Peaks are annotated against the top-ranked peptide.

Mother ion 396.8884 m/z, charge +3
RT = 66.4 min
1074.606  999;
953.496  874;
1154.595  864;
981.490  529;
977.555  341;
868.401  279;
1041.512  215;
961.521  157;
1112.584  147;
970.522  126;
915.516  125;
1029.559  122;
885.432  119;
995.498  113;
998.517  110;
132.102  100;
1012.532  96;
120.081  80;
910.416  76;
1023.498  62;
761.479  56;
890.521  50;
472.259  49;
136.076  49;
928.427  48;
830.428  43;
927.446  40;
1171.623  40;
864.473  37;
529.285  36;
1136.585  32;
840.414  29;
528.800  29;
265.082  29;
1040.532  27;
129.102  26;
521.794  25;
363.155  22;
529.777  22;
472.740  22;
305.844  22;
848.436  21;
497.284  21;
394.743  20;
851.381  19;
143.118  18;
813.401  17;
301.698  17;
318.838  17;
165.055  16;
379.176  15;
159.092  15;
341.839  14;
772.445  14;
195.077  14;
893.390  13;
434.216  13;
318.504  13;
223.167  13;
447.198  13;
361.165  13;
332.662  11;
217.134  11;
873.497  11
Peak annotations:
m/z 132.102: y1
m/z 761.479: y6
m/z 890.521: y7
m/z 977.555: y8
m/z 1074.606: y9
m/z 472.740: b8++
m/z 529.285: b9++
m/z 873.497: y7-NH3
m/z 528.800: y9-H2O++
m/z 195.077: b2-NH3
m/z 927.446: b8-NH3
m/z 1040.532: b9-NH3
m/z 120.081: imm F
Ranked matches:
#1 NPSERRFGIL (confidence 0.99)
Elemental formula: C52H85N17O15
Error: +1.9 ppm
Protein match: E3 ubiquitin-protein ligase makorin-1 (MKRN1, Q9UHC7)
Species: Homo sapiens

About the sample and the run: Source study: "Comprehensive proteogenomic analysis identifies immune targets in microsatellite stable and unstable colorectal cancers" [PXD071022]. The sample comes from Homo sapiens. Conditions of this sample: material: primary tumor tissue (colon); clinical group: colorectal adenocarcinoma; extract: HLA class I peptides (W6/32 immunoprecipitation). Protease digestion: not performed. Mass spectrometer used: Orbitrap Ascend.